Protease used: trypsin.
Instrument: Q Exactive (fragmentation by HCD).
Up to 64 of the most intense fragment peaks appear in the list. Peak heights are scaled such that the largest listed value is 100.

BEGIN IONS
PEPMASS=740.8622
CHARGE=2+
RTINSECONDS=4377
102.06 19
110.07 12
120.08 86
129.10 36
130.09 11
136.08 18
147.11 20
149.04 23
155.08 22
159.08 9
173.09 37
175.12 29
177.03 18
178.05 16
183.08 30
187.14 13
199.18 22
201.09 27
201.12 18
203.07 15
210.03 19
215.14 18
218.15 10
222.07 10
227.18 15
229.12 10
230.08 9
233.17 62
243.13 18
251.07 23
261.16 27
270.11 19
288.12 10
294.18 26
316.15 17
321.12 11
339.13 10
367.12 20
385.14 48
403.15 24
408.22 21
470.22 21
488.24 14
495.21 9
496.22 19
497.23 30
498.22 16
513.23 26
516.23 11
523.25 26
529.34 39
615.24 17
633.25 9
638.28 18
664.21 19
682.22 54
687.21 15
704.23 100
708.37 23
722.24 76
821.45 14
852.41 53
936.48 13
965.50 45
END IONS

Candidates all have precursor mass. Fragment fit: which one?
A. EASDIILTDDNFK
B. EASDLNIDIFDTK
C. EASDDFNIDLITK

Candidate A. Count the b and y ions that match: 11 for A, 6 for B and 4 for C.

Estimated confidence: 99%
Identified fragments: y1+ +K = 147.11 | y2+ +F = 294.18 | y3+ +N = 408.22 | y4+ +D = 523.25 | y5+ +D = 638.28 | y7+ +LT = 852.41 | y8+ +I = 965.50 | b2+ +EA = 201.09 | b3+ +S = 288.12 | b4+ +D = 403.15 | b5+ +I = 516.23 | y1-H2O+ = 129.10 | y1-NH3+ = 130.09 | b2-H2O+ = 183.08 | b3-H2O+ = 270.11 | b4-H2O+ = 385.14 | b5-H2O+ = 498.22 | a1+ = 102.06 | a2+ = 173.09 | a5+ = 488.24 | internal-SDI = 316.15 | immonium F = 120.08